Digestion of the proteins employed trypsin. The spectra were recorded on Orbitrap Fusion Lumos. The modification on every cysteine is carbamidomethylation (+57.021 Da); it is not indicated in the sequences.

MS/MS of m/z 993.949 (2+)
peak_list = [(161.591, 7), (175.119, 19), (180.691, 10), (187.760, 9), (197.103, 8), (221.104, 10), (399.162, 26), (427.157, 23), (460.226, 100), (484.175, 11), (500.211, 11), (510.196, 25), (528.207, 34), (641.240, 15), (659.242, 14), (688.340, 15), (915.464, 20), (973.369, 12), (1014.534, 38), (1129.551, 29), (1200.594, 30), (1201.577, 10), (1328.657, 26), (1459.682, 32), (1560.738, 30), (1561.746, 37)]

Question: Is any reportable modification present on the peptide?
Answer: Negative.

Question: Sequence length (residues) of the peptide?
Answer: Length: 18 residues.

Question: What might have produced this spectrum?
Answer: DSSHTMQADVNLLDGNNR [firm, 99%]

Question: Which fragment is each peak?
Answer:
  175.119 y1
  460.226 y4
  688.340 y6
  915.464 y8
  1014.534 y9
  1129.551 y10
  1200.594 y11
  1328.657 y12
  1459.682 y13
  1560.738 y14
  427.157 b4
  528.207 b5
  659.242 b6
  973.369 b9
  510.196 b5-H2O
  641.240 b6-H2O
  399.162 a4
  500.211 a5
  1561.746 y14 13C

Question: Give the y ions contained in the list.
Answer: y1, y4, y6, y8, y9, y10, y11, y12, y13 and y14.

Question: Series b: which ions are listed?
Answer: b4, b5, b6 and b9.

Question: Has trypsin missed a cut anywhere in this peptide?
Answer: Zero missed sites.